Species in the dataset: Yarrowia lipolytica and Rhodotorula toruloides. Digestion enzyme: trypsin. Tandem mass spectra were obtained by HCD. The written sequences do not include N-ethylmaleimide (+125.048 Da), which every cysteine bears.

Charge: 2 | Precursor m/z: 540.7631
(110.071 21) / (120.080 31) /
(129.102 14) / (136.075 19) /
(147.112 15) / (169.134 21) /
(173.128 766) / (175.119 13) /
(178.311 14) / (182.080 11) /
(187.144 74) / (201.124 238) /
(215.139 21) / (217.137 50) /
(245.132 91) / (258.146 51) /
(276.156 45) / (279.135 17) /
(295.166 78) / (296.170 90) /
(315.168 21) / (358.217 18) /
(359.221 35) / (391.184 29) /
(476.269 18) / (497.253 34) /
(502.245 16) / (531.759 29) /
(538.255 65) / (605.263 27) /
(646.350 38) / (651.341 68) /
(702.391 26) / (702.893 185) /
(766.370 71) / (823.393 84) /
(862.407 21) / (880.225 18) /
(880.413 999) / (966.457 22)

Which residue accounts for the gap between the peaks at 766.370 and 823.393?
Between the peaks lies a gap of 57.023, matching glycine (G), for which the residue mass is 57.021.

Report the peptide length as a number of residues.
Number of residues: 10.

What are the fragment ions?
y_1 147.112; y_2 276.156; y_3 391.184; y_4 538.255; y_5 651.341; y_6 766.370; y_7 823.393; y_8 880.413; y_9^2 497.253; b_2 201.124; b_3 258.146; b_4 315.168; y_1-H2O 129.102; y_8-H2O 862.407; a_2 173.128; precursor-H2O^2 531.759; immonium F 120.080

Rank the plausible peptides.
SLGGDLFDEK, probability 99%

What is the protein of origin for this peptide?
RHTO0S10e01596g1_1 (RHTO0S_10e01596g, A0A061BAC6, Rhodotorula toruloides), residues 275 to 284; the same sequence is also encoded elsewhere (other genes: 1).

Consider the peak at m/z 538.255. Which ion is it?
The peak at m/z 538.255 is y_4: the last 4 residues (FDEK), charge 1+.

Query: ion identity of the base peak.
At m/z 880.413 the ion is y_8, which denotes the last 8 residues (GGDLFDEK), charge 1+.